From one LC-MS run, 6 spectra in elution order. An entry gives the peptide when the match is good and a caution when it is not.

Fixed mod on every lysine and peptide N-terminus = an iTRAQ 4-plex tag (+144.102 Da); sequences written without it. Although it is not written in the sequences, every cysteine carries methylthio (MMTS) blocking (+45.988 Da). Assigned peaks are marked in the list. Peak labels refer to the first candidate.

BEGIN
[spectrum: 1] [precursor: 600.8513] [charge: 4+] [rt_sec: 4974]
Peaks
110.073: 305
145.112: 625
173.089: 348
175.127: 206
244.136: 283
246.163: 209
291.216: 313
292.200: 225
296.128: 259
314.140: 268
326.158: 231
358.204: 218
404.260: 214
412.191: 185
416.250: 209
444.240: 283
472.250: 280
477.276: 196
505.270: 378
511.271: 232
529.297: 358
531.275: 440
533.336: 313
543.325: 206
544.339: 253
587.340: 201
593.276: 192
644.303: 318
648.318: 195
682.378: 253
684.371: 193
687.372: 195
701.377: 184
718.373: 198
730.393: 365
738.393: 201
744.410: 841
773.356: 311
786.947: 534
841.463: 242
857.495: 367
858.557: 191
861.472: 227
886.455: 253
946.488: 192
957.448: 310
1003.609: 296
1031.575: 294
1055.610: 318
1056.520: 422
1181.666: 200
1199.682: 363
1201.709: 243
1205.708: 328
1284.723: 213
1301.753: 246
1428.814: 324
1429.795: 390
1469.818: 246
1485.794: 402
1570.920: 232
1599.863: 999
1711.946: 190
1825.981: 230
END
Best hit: no peptide assigned

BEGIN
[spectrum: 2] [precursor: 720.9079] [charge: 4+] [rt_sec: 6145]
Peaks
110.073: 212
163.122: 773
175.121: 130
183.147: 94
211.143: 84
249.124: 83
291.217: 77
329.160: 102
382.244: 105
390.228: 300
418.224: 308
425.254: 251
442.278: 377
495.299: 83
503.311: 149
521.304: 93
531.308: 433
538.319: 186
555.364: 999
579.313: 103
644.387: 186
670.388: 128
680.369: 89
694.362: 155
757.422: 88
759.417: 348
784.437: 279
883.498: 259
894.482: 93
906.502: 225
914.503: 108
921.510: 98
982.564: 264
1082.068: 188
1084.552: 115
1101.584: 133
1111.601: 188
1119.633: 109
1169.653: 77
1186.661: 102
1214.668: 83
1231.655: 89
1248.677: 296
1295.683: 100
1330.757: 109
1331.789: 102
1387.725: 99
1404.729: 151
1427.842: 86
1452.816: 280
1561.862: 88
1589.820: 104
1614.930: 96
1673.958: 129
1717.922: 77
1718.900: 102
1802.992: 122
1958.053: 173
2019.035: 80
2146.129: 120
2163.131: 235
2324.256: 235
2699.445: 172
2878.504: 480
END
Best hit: no reliable match

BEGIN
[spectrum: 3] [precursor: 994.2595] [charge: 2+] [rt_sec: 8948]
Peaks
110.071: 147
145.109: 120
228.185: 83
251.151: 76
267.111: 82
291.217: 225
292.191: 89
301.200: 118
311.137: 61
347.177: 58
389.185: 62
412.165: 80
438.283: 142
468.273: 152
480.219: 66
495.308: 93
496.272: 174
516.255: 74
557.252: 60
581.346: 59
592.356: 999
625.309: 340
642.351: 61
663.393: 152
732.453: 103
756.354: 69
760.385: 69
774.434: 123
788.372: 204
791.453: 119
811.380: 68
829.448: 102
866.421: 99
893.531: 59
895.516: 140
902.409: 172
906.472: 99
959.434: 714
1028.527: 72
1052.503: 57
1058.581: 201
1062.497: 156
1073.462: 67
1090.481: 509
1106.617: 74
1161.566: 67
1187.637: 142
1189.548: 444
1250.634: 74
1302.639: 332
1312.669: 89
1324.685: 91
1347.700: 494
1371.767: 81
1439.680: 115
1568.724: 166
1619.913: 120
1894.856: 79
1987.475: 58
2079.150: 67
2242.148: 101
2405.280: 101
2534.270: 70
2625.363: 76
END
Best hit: no confident match

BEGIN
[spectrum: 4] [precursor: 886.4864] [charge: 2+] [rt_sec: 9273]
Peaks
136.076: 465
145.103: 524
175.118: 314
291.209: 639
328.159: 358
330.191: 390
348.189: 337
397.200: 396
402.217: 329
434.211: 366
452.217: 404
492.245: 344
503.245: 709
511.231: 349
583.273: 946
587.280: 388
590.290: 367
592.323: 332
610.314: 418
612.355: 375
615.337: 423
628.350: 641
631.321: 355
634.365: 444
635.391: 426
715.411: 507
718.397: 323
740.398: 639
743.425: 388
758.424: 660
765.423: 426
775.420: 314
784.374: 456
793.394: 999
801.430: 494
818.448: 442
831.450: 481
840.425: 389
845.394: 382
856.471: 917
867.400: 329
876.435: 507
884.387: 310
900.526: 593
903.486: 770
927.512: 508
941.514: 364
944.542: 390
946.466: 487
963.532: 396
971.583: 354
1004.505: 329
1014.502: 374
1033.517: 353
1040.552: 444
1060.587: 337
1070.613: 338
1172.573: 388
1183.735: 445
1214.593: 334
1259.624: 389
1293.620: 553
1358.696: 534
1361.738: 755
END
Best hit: none found

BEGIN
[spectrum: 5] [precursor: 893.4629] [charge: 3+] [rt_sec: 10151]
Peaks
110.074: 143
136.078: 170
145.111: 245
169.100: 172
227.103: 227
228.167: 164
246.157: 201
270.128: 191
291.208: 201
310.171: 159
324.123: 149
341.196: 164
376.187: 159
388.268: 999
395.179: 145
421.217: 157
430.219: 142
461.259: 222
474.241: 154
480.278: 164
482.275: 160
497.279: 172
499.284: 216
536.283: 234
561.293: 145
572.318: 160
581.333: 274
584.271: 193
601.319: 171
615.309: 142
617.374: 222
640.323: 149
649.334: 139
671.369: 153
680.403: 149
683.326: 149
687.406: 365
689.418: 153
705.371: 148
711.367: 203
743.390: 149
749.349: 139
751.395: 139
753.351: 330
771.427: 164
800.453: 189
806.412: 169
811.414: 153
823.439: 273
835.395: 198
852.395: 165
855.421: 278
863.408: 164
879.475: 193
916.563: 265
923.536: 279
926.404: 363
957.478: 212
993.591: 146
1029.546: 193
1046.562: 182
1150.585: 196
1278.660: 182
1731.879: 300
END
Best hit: not identified

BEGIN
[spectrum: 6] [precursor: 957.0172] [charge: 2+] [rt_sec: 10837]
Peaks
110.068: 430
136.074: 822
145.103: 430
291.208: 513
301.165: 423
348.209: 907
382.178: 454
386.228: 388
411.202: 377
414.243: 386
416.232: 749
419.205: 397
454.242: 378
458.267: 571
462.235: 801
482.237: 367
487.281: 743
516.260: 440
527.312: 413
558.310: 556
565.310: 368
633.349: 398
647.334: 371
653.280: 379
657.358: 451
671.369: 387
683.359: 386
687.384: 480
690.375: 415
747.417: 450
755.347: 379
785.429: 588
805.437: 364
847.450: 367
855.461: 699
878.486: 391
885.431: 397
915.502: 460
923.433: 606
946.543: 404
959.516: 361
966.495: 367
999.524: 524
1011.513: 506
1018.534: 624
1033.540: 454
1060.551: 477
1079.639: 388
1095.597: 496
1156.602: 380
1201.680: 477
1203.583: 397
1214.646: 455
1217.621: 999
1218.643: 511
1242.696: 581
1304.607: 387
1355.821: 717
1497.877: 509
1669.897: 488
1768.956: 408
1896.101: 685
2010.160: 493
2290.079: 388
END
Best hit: no reliable match

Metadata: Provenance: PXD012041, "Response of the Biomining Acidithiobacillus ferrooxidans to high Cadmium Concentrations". In terms of species, the sample is from Acidithiobacillus ferrooxidans ATCC 53993. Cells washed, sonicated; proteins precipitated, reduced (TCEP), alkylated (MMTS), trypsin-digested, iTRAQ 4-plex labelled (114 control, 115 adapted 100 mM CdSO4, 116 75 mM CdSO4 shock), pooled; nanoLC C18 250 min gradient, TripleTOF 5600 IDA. Experimental condition: strain: ATCC 53993; material: cells; itraq mix: control (114), adapted to 100 mM CdSO4 (115), 60 min shock in 75 mM CdSO4 (116). Proteolytic enzyme: trypsin. Run on TripleTOF 5600.